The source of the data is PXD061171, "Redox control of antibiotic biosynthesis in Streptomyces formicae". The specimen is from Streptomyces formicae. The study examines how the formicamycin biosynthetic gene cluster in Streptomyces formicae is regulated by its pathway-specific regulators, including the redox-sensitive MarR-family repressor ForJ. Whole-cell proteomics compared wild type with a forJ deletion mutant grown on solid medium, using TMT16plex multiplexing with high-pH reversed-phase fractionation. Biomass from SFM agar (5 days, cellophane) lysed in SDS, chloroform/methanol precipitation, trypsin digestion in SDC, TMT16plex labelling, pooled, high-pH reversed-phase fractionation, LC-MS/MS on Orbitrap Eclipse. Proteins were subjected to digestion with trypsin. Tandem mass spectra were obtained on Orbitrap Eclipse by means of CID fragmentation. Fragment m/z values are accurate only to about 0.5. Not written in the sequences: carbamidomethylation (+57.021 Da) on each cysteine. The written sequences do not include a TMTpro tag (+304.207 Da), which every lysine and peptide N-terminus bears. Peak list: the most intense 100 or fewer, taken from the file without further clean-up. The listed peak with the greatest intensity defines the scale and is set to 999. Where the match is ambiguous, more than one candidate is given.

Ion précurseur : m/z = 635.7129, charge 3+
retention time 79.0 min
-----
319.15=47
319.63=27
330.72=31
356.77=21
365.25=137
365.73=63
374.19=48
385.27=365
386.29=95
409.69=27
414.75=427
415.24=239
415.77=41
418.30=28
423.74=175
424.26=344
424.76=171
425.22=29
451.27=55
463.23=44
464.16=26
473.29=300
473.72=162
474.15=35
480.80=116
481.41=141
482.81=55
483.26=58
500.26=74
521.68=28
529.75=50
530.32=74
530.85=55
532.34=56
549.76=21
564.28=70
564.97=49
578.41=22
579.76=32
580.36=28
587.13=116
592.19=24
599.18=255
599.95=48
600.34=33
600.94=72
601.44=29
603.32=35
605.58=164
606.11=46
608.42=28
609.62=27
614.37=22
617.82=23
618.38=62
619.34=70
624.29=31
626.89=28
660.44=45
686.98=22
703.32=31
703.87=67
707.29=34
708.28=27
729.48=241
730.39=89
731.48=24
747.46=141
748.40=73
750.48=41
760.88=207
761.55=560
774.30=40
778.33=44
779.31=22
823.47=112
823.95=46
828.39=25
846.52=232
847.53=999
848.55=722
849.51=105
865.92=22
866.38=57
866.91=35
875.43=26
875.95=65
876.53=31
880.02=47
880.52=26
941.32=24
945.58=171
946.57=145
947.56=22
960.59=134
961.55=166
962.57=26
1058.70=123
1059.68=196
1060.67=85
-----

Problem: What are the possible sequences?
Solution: INAGSVVLPLHDPIR
Probability correct: 99%

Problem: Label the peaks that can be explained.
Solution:
385.27  y_3
386.29  y_3 isotope
418.30  b_1
424.26  y_7++
473.29  b_7++
480.80  y_8++
500.26  y_4
532.34  b_2
603.32  b_3
619.34  y_5-H2O
660.44  b_4
729.48  b_5-H2O
747.46  b_5
748.40  b_5 isotope
750.48  y_6
760.88  b_12++
846.52  b_6
847.53  y_7
945.58  b_7
960.59  y_8
1058.70  b_8
1059.68  y_9
1060.67  y_9 isotope

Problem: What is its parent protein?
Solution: Carrier domain-containing protein (KY5_2298c, A0A291Q723), residues 656 to 670.

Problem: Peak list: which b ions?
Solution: b1, b2, b3, b4, b5, b6, b7, b8 and b12.

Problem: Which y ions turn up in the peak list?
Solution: y3, y4, y6, y7, y8 and y9.